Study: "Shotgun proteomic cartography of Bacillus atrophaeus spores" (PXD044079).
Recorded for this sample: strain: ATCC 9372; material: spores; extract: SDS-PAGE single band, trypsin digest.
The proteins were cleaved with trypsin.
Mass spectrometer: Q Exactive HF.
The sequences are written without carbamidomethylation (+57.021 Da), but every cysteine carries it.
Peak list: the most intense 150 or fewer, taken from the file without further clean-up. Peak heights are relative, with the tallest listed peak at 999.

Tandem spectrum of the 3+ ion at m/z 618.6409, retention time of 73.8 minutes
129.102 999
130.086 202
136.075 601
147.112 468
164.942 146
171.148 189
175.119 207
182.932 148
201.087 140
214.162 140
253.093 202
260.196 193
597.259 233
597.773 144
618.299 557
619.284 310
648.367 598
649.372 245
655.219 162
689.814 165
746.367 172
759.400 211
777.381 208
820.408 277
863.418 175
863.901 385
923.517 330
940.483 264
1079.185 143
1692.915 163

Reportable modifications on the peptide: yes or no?
No reportable modification.

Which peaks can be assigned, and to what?
y1 = 147.112 | y2 = 260.196 | y6 = 648.367 | y8 = 940.483 | y12^2 = 689.814 | y13^2 = 746.367 | y15^2 = 863.418 | b7 = 777.381 | y1-H2O = 129.102 | y1-NH3 = 130.086 | y7-H2O = 759.400 | int DH = 253.093 | imm Y = 136.075 | y6 13C = 649.372

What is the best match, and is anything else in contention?
KSFIADDHYEPGFSLK
Match probability: 99%

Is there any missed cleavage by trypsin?
Missed sites: 1, after K1.